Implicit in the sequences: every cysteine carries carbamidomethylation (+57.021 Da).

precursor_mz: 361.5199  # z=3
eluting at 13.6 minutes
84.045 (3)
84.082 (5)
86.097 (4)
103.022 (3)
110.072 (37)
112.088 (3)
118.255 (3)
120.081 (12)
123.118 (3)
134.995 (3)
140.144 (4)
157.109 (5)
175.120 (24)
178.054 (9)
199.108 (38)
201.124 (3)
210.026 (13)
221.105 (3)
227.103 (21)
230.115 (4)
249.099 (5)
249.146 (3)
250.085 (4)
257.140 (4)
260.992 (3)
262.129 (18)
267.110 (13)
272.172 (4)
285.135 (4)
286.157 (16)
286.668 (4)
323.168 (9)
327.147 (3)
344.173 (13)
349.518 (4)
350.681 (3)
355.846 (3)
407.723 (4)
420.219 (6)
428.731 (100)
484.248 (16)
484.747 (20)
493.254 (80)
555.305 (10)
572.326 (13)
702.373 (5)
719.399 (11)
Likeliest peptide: PEHFSGRPR - confident, 99%
Mods: none
Formula: C47H71N17O13
Calculated monoisotopic mass: 1081.5417 Da
Bond coverage: 6 of 8
Protein's organism: Homo sapiens
Precursor neutral mass: 1081.538 Da
Residues the ladder does not order: S5-R7
Assignments: 84.045: immonium E-H2O, 110.072: immonium H, 112.088: immonium R-NH3, 120.081: immonium F, 157.109: y1-H2O, 175.120: y1, 199.108: a2, 227.103: b2, 249.099: int(EH-H2O), 257.140: int(HF-CO), 267.110: int(EH), 272.172: y2, 285.135: int(HF), 286.157: y7 3+, 286.668: y5 2+, 355.846: p-NH3 3+, 420.219: y7-NH3 2+, 428.731: y7 2+, 484.248: y8-H2O 2+, 493.254: y8 2+, 555.305: y5-NH3, 572.326: y5, 702.373: y6-NH3, 719.399: y6

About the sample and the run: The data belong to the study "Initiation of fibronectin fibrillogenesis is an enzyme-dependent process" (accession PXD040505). Sample: Homo sapiens. The protease used was trypsin. Fragmentation was done with HCD.